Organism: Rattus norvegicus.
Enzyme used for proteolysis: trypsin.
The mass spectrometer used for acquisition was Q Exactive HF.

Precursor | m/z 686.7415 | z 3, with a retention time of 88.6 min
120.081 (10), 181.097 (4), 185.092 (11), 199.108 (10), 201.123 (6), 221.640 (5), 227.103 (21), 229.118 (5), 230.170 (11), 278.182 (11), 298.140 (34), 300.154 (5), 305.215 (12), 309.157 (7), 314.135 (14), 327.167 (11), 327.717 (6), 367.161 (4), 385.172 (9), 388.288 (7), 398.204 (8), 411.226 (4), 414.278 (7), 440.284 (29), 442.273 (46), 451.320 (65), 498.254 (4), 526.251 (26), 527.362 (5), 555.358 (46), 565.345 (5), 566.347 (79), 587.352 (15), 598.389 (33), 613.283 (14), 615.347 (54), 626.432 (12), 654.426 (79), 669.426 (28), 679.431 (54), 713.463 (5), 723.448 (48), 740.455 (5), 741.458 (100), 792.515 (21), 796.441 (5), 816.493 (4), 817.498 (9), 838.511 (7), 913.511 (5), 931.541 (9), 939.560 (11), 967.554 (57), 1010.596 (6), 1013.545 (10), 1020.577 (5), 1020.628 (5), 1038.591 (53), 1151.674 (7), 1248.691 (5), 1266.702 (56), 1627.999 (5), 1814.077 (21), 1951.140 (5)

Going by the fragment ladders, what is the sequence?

The precursor ion (m/z 686.7415, charge 3+) has a neutral mass of 2057.203 Da.

y series from the C-terminal end, starting value H2O + H+ (19.018):
y1 451.320: +432.302 = K(+304.21)
y2 566.347: +115.027 = D
y3 679.431: +113.084 = L/I
y4 792.515: +113.084 = L/I
y6 1020.628: +228.113 = possibly D + L/I, or E + V, or M + P (order not shown)
Beyond the last y ion, up to the whole peptide (MH+): 1037.58 = an open gap

b series read N-terminus first; origin at a proton (1.007):
b1 442.273: +441.266 = H with the terminal +304.21
b2 555.358: +113.085 = L/I
b3 654.426: +99.068 = V
b4 741.458: +87.032 = S
b5 838.511: +97.053 = P
b6 967.554: +129.043 = E
b7 1038.591: +71.037 = A
b8 1151.674: +113.083 = L/I
b9 1266.702: +115.028 = D

The peptide matched here is [TMTpro]-HLVSPEALDLLDK[TMTpro]; its mass is calculated as 2057.202 Da. Telling L from I takes more than these masses.

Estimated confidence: confident
Interpreted peaks: b4 741.458, b3 654.426, y2 566.347, y1 451.320, b6 967.554, b9 1266.702, y3 679.431, b7 1038.591, b4-H2O 723.448, b2 555.358, b1 442.273, internal PEA 298.140, internal PEALD 526.251, internal PE 227.103, y4 792.515, internal SPE 314.135, tag ion 305.215, a3 626.432, internal SP 185.092, b2++ 278.182, a6 939.560, internal PE-CO 199.108, internal SPEA 385.172, a1 414.278, b5 838.511, b8 1151.674, a7 1010.596, b3++ 327.717, internal LD-CO 201.123, b9-H2O 1248.691, a2 527.362, internal LD 229.118, y6 1020.628, a4 713.463, internal ALD 300.154, b1++ 221.640, b7-H2O 1020.577, internal PEAL 411.226